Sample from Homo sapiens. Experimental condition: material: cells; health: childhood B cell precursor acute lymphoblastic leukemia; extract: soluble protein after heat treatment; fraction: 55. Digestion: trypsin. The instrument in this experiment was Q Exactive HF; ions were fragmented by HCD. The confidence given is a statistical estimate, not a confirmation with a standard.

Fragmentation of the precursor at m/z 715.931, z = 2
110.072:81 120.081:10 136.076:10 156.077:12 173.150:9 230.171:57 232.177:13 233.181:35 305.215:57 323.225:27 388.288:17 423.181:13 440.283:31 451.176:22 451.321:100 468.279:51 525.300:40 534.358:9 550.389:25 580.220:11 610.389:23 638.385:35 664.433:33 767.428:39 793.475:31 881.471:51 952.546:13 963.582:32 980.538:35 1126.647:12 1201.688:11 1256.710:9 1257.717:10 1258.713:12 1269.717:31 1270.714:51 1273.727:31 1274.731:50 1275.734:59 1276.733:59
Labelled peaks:
y1 +K[TMTpro]: 451.321
y2 +V: 550.389
y3 +N: 664.433
y4 +E: 793.475
y6 +GI: 963.582
b1 +[TMTpro]-Y: 468.279
b2 +G: 525.300
b3 +I: 638.385
b4 +E: 767.428
b5 +N: 881.471
b6 +V: 980.538
a1: 440.283
a3: 610.389
a6: 952.546
immonium Y: 136.076
intact tag: 305.215
Peptide: [TMTpro]-YGIENVK[TMTpro], 0.99
Calculated monoisotopic mass: 1429.8426 Da | Bonds covered: 6 of 6 | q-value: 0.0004 | Stretches of unproven order: none